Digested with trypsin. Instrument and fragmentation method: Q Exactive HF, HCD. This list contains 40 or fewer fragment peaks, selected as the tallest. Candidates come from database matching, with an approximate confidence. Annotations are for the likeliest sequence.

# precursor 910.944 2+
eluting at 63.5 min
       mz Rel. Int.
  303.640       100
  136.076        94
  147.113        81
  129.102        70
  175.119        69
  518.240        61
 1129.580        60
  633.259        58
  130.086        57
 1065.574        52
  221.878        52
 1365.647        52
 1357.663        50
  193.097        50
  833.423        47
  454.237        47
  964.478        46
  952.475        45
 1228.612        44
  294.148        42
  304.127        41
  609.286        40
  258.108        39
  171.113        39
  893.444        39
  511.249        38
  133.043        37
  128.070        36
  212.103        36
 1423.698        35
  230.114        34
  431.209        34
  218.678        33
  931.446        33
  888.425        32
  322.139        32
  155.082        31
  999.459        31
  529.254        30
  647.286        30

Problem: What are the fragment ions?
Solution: 147.113 y1, 294.148 y2, 431.209 y3, 518.240 y4, 647.286 y5, 888.425 y7, 1129.580 y9, 171.113 b2, 529.254 b5, 129.102 y1-H2O, 130.086 y1-NH3, 999.459 y8-NH3, 1065.574 y9-CH4SO, 511.249 b5-H2O, 136.076 Imm-Y

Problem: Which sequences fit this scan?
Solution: LGTQEYLQQLESHM[Oxidation]K
Conf.: 0.99